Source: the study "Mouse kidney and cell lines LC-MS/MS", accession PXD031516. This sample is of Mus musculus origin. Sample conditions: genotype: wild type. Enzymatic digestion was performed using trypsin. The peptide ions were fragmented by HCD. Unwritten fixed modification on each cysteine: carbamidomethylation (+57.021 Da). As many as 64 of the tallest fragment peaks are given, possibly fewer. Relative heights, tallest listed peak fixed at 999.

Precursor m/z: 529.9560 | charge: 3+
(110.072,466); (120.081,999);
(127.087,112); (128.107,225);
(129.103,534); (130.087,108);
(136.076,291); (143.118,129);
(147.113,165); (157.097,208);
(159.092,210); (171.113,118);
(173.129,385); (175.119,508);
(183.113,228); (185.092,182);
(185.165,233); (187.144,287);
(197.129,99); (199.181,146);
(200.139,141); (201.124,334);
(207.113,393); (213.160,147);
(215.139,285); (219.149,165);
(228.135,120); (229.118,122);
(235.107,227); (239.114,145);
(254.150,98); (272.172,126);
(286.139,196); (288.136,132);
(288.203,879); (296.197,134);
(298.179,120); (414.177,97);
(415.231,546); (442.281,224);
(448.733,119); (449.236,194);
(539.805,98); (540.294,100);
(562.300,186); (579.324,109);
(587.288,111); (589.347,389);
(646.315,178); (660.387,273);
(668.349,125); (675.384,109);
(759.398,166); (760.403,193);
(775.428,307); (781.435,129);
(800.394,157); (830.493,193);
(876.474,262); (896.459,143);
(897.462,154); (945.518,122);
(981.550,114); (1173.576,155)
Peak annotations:
147.11	y1 +K
415.23	y4 +PGN
562.30	y5 +F
675.38	y6 +L
800.39	b7
129.10	y1-18
130.09	y1-17
896.46	b8-17
448.73	b8-17^2
120.08	imm F
897.46	b8-17 iso1
Candidates:
  KFPSPENILFPGNK	0.90
Elemental formula: C75H114N18O20 | Theoretical neutral mass: 1586.8457 Da | Intensity explained: 22% | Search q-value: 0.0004 | Residues whose order the peaks leave open: K1-N7, P11-N13
Likely interfering peptide: SPTWFGIPR, charge 2, m/z 530.78; its peaks: y1 175.12, b2 185.09, y2 272.17, b3 286.14, y4 442.28, y5 589.35, y6 775.43, y7 876.47